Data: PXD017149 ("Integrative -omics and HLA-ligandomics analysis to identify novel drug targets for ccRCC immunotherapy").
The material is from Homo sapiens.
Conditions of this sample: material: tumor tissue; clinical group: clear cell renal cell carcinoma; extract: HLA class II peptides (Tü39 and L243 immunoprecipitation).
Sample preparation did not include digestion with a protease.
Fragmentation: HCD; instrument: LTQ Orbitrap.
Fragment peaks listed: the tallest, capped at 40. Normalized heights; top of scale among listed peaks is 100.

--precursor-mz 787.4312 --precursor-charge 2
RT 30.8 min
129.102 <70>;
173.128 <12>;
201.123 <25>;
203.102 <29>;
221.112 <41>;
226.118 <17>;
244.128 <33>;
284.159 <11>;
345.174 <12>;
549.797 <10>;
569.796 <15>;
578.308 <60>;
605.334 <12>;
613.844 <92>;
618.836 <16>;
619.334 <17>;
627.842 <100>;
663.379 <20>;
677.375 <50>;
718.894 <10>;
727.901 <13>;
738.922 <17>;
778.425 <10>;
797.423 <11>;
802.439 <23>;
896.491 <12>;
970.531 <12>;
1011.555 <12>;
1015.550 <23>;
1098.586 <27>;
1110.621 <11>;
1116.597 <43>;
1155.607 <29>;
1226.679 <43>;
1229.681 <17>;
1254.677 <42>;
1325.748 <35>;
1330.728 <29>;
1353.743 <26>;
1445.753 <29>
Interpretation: KDTLTSRPAQGVVTT
Conf.: 99%
PTMs: none; Theoretical neutral mass: 1572.8471 Da; Bonds covered: 12 of 14; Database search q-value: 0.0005; Protein: Fibronectin (FN1, P02751); Organism: Homo sapiens; Precursor neutral mass: 1572.848 Da
Matched peaks:
129.102 <70> = ?;
173.128 <12> = internal-VT-CO;
201.123 <25> = internal-VT;
203.102 <29> = y2-H2O;
221.112 <41> = y2;
226.118 <17> = b2-H2O;
244.128 <33> = b2;
284.159 <11> = ?;
345.174 <12> = b3;
549.797 <10> = b10^2;
569.796 <15> = b11-NH3^2;
578.308 <60> = b11^2;
605.334 <12> = ?;
613.844 <92> = ?;
618.836 <16> = b12-H2O^2;
619.334 <17> = b12-NH3^2;
627.842 <100> = b12^2;
663.379 <20> = ?;
677.375 <50> = b13^2;
718.894 <10> = b14-H2O^2;
727.901 <13> = b14^2;
738.922 <17> = ?;
778.425 <10> = precursor-H2O^2;
797.423 <11> = ?;
802.439 <23> = b7;
896.491 <12> = ?;
970.531 <12> = b9;
1011.555 <12> = ?;
1015.550 <23> = y10;
1098.586 <27> = b10;
1110.621 <11> = ?;
1116.597 <43> = y11;
1155.607 <29> = b11;
1226.679 <43> = a12;
1229.681 <17> = y12;
1254.677 <42> = b12;
1325.748 <35> = a13;
1330.728 <29> = y13;
1353.743 <26> = b13;
1445.753 <29> = y14